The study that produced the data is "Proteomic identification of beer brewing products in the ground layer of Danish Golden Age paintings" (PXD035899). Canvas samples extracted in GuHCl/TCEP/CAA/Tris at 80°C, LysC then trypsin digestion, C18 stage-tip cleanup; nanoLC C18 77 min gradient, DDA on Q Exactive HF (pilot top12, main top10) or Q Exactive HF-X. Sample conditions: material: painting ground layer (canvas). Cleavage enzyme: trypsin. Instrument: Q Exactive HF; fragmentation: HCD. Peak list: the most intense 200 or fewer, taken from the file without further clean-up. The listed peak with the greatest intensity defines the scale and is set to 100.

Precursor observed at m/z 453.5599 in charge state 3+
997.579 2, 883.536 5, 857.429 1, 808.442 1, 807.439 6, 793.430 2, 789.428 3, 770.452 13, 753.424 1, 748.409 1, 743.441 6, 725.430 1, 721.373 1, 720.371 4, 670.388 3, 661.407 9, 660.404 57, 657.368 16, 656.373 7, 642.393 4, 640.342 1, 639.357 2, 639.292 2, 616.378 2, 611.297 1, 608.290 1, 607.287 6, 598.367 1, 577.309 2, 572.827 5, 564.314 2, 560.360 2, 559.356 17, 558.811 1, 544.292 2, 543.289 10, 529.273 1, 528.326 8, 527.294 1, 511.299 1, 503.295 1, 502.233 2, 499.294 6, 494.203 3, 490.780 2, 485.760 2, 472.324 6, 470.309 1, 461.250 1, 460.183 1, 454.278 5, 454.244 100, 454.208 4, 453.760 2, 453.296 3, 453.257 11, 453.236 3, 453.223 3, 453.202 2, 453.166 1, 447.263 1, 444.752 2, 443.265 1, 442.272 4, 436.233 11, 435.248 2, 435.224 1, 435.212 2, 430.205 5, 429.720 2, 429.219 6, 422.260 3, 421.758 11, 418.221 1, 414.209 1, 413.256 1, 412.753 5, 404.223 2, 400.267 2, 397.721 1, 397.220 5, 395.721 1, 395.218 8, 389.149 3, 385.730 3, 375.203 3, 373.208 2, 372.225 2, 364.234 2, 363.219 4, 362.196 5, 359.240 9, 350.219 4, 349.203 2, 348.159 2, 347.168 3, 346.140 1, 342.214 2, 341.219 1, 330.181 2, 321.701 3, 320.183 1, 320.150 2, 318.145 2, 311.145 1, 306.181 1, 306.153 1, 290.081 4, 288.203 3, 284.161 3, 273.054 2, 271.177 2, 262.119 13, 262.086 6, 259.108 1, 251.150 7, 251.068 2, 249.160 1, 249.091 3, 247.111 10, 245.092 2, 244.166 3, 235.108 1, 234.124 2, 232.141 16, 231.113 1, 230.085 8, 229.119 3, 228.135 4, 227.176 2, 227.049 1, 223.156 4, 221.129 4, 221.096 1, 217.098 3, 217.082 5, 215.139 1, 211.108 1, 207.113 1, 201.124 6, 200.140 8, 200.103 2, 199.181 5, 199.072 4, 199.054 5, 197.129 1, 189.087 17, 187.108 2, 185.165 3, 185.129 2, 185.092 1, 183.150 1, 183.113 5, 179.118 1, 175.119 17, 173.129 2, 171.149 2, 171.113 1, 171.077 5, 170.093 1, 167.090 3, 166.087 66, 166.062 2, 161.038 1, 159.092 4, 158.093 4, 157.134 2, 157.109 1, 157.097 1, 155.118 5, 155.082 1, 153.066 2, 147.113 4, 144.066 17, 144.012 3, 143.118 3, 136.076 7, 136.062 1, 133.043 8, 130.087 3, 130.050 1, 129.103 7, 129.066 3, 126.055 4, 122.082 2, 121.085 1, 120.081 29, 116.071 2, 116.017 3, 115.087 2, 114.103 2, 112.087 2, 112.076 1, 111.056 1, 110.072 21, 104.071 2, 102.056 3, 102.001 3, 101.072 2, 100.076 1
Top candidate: C[+57.0215]EVLHILM[+15.9949]DGR
Chance of being right: 99%
Elemental formula: C56H95N17O18S2
Calculated monoisotopic mass: 1357.6482 Da
Error: +7.1 ppm
Explained intensity: 16%
Cleavages seen: 9 of 10
Residues whose order the peaks leave open: C1-E2
Peak annotations: y1+ = 175.119, y2+ = 232.141, y3+ = 347.168, y4+ = 494.203, y5+ = 607.287, y6+ = 720.371, y7+ = 857.429, y7++ = 429.219, y8++ = 485.760, b2+ = 290.081, b3+ = 389.149, b4+ = 502.233, b5+ = 639.292, b5++ = 320.150, y1-H2O+ = 157.109, y1-NH3+ = 158.093, y4-CH4SO+ = 430.205, y5-CH4SO+ = 543.289, y6-CH4SO+ = 656.373, y7-CH4SO+ = 793.430, y7-CH4SO++ = 397.220, y8-CH4SO++ = 453.760, b5-H2O++ = 311.145, a1+ = 133.043, a2+ = 262.086, a5+ = 611.297, imm E = 102.056, imm H = 110.072, imm R-NH3 = 112.087, y7-CH4SO++ isotope = 397.721, y7++ isotope = 429.720, y5-CH4SO+ isotope = 544.292, y5+ isotope = 608.290, y6+ isotope = 721.373
Probably mixed in: DTFNLLEQRPK, charge 3, m/z 454.25; its peaks: y1+ = 147.113, b2+ = 217.082, y2+ = 244.166, y3+ = 400.267, y4+ = 528.326, y5+ = 657.368, y6+ = 770.452, y7+ = 883.536, y8+ = 997.579